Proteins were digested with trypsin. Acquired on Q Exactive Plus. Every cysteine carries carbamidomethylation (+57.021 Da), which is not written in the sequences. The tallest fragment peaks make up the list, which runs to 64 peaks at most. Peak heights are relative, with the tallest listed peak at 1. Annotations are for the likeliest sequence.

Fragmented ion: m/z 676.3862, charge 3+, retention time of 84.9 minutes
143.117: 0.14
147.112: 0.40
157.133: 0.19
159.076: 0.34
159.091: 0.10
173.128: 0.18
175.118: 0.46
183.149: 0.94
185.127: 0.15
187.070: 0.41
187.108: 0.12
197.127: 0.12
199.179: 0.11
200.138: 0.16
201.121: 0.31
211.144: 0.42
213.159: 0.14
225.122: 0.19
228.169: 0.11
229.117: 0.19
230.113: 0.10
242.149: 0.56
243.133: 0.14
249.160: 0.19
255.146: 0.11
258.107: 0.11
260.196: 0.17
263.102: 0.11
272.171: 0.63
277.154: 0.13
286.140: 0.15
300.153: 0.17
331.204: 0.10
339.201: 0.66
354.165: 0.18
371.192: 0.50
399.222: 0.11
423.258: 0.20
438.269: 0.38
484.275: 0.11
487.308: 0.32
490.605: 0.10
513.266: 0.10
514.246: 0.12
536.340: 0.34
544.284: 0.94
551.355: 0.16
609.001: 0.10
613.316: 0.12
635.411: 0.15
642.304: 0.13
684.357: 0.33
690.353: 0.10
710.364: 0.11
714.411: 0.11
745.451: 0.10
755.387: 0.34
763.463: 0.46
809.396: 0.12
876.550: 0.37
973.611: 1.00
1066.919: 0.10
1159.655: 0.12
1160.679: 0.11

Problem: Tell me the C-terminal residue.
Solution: K = lysine.

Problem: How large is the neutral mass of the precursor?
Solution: Computed: 2026.137 Da. Method: (m/z − 1.00728) × 3.

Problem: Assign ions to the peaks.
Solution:
* 147.112 = y1
* 260.196 = y2
* 423.258 = y3
* 536.340 = y4
* 635.411 = y5
* 763.463 = y6
* 876.550 = y7
* 973.611 = y8
* 487.308 = y8 2+
* 1159.655 = y10
* 242.149 = b2
* 371.192 = b3
* 484.275 = b4
* 613.316 = b5
* 684.357 = b6
* 755.387 = b7
* 225.122 = b2-NH3
* 354.165 = b3-NH3
* 300.153 = ALD internal
* 339.201 = PLQ internal
* 438.269 = PLQV internal
* 551.355 = PLQVL internal
* 714.411 = PLQVLY internal

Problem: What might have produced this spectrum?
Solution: LQELEAALDAPLQVLYLK
Estimated probability: 0.99
Could also be: none in contention